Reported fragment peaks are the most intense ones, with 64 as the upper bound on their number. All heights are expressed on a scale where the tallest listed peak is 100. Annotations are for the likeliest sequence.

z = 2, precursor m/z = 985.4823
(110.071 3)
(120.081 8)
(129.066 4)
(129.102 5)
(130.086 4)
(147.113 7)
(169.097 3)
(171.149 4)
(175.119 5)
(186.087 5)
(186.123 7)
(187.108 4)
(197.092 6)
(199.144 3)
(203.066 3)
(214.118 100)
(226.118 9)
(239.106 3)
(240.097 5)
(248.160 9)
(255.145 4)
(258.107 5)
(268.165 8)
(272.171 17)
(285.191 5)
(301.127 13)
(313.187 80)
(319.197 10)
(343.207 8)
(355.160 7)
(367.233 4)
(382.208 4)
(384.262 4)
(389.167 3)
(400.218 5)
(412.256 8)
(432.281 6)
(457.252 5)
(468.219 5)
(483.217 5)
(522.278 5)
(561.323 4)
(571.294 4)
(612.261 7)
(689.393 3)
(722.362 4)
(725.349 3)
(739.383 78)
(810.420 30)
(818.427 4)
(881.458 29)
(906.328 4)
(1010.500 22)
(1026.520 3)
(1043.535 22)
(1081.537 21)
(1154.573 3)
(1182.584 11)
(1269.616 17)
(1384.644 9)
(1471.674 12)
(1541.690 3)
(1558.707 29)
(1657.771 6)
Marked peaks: 175.119 [y1]; 272.171 [y2]; 343.207 [y3]; 457.252 [y4]; 571.294 [y5]; 739.383 [y7]; 810.420 [y8]; 881.458 [y9]; 1010.500 [y10]; 1081.537 [y11]; 1182.584 [y12]; 1269.616 [y13]; 1384.644 [y14]; 1471.674 [y15]; 1558.707 [y16]; 1657.771 [y17]; 214.118 [b2]; 313.187 [b3]; 412.256 [b4]; 255.145 [y2-NH3]; 722.362 [y7-NH3]; 1541.690 [y16-NH3]; 197.092 [b2-NH3]; 186.123 [a2]; 285.191 [a3]; 384.262 [a4]; 169.097 [AP internal]; 171.149 [VV-CO internal]; 186.087 [AN internal]; 187.108 [VS internal]; 199.144 [VV internal]; 203.066 [SD internal]; 389.167 [VSSD internal]; 400.218 [NVVS internal]; 468.219 [PANNA internal]
Best hit: VNVVSSDSTAEAAPANNAPR, 99%
Mods: none
Precursor error: -0.0 ppm
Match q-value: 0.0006
Taxon: Spodoptera frugiperda
Stretches of unproven order: V1-N2, P14-A15

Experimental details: Species in the dataset: Spodoptera frugiperda and Trichoplusia ni. Protein digestion was performed with trypsin. Fragment peaks have been charge-reduced to 1+ wherever their charge could be determined.